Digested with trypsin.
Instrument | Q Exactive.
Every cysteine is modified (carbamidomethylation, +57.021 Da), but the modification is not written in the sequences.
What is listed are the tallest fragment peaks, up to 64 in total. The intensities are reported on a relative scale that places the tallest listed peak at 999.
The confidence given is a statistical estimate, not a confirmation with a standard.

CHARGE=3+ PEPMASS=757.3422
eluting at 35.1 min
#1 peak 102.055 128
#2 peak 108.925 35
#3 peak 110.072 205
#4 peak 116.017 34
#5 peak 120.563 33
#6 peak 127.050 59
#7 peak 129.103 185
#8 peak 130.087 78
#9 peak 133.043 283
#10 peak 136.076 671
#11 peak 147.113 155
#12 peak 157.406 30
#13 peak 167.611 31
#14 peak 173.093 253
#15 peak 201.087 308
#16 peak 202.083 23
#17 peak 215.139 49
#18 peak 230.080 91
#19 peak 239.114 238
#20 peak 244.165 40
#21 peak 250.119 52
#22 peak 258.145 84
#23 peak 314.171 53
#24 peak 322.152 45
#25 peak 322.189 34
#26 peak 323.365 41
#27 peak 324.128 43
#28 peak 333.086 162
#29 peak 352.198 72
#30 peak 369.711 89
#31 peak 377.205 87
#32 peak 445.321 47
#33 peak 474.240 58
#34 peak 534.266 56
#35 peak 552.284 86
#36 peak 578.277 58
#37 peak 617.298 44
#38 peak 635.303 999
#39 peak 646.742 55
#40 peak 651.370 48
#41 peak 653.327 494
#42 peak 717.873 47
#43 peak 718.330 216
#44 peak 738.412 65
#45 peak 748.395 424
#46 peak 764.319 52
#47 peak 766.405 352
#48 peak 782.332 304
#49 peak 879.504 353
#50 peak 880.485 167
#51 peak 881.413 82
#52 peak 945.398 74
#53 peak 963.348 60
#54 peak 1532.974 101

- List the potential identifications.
  AEITHTIICGDNYM[Oxidation]GSNTEK
Probability correct: 99%

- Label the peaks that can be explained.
  102.055  imm(E)
110.072  imm(H)
129.103  y1-H2O
130.087  y1-NH3
133.043  imm(C(cam))
136.076  imm(Y)
147.113  y1
173.093  a2
201.087  b2
202.083  internal SN
215.139  internal IT
239.114  internal TH
258.145  y2-H2O
314.171  b3
333.086  internal CGD
352.198  internal ITH
377.205  y3
534.266  b5-H2O
552.284  b5
578.277  y5
617.298  y6-H2O
635.303  y6
653.327  b6
738.412  a7
748.395  b7-H2O
764.319  y7-H2O
766.405  b7
782.332  y7
879.504  b8
945.398  y8